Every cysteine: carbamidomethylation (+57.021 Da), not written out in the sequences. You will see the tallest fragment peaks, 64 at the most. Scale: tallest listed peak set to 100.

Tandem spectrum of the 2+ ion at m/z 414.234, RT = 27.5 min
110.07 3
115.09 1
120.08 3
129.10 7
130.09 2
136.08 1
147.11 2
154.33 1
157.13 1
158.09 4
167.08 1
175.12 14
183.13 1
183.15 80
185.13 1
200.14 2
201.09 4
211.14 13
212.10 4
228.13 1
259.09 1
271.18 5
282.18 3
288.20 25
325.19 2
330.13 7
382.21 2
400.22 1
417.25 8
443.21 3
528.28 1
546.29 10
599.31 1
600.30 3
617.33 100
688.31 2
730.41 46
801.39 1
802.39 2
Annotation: 175.12 is y1 +R; 288.20 is y2 +I; 417.25 is y3 +E; 546.29 is y4 +E; 617.33 is y5 +A; 730.41 is y6 +I; 211.14 is b2 +PI; 282.18 is b3 +A; 158.09 is y1-NH3; 271.18 is y2-NH3; 400.22 is y3-NH3; 528.28 is y4-H2O; 599.31 is y5-H2O; 600.30 is y5-NH3; 183.15 is a2; 157.13 is IA-CO internal; 185.13 is IA internal; 201.09 is AE internal; 259.09 is EE internal; 330.13 is AEE internal; 443.21 is IAEE internal
Ranking:
1) PIAEEIR	99%
PTMs: none
Molecular formula: C36H62N10O12
Theoretical neutral mass: 826.4549 Da
Cleavages seen: 6 of 6
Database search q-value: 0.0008

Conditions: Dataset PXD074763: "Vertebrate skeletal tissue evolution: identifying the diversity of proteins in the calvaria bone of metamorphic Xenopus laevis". The sample is from Xenopus laevis. Sample details: material: calvaria bone (frontoparietal); time: stage NF60 (metamorphic tadpole). The protease used was trypsin. Instrument: Q Exactive HF-X; fragmentation: HCD.